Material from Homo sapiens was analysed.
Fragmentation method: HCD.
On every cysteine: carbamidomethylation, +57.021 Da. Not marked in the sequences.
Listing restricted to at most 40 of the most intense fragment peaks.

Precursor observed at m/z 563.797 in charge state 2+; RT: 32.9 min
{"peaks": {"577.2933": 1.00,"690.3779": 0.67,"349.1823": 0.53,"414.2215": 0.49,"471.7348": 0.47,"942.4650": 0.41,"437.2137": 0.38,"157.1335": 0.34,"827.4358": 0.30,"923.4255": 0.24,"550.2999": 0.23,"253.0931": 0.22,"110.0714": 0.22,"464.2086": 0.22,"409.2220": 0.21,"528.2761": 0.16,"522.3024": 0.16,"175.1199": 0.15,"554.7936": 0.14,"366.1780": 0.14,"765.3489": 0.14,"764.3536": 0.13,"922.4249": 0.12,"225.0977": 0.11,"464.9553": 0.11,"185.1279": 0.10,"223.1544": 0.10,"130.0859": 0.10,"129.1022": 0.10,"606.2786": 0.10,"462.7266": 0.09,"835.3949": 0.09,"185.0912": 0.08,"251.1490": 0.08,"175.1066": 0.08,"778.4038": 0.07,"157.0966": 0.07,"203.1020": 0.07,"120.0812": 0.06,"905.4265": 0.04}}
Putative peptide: AIDHILDSSR 0.99
Modified residues: none; Theoretical neutral mass: 1125.5778 Da; Cleavages seen: 8 of 9; From protein: E3 ubiquitin-protein ligase MGRN1 (MGRN1, O60291); Residues: 432-441; Protein's organism: Homo sapiens; Residues the ladder does not order: none
Fragment assignments: immonium H 110.0714; a2 157.1335; y1 175.1199; b2 185.1279; int(HI-CO) 223.1544; int(DH-CO) 225.0977; int(HI) 251.1490; int(DH) 253.0931; y3 349.1823; int(IDH) 366.1780; a4 409.2220; y7++ 414.2215; b4 437.2137; y8-H2O++ 462.7266; y4 464.2086; y8++ 471.7348; a5 522.3024; y9++ 528.2761; b5 550.2999; parent-H2O++ 554.7936; y5 577.2933; y6 690.3779; b7 778.4038; y7 827.4358; y8 942.4650